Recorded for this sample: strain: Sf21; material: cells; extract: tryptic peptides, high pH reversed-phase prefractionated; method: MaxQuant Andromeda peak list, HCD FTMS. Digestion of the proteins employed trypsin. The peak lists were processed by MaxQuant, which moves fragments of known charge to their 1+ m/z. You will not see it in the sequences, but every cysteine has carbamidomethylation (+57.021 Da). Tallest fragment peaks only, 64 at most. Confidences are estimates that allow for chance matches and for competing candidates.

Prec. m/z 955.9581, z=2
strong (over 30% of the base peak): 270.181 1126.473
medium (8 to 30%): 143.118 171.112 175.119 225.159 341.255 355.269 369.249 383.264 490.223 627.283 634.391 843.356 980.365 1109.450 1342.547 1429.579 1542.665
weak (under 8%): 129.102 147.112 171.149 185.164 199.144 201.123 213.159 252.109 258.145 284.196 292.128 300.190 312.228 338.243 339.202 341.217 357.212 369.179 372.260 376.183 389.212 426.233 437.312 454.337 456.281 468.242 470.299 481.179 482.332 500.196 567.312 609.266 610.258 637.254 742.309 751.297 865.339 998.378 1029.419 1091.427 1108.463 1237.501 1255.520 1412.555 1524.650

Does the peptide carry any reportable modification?
No modification to report.

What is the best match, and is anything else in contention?
1) GLVVLSSEPGETDHNNDK: 99%

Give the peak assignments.
y1 at 147.11, y3 at 376.18, y4 at 490.22, y5 at 627.28, y6 at 742.31, y7 at 843.36, y9 at 1029.42, y10 at 1126.47, y11 at 1255.52, y12 at 1342.55, y13 at 1429.58, y14 at 1542.67, b2 at 171.11, b3 at 270.18, b4 at 369.25, b5 at 482.33, y1-H2O at 129.10, y5-H2O at 609.27, y5-NH3 at 610.26, y10-H2O at 1108.46, y10-NH3 at 1109.45, y11-H2O at 1237.50, y13-NH3 at 1412.56, y14-H2O at 1524.65, a2 at 143.12, a4 at 341.26, a5 at 454.34, internal VV-CO at 171.15, internal LV-CO at 185.16, internal VV at 199.14, internal LS at 201.12, internal LV at 213.16, internal HN at 252.11, internal VLS at 300.19, internal LVV at 312.23, internal DHNN at 481.18, internal PGETD at 500.20, internal PGETDH at 637.25

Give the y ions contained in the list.
y1, y3, y4, y5, y6, y7, y9, y10, y11, y12, y13 and y14.

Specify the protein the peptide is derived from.
SUMO-activating enzyme subunit (LOC118272617, A0A2H1V9X0, Spodoptera frugiperda), residues 480 to 497; the same sequence is also encoded elsewhere (other genes: 1).

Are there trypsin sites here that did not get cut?
No.

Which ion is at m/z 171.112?
m/z 171.112 is due to b2, that is, the first 2 residues (GL), charge 1+.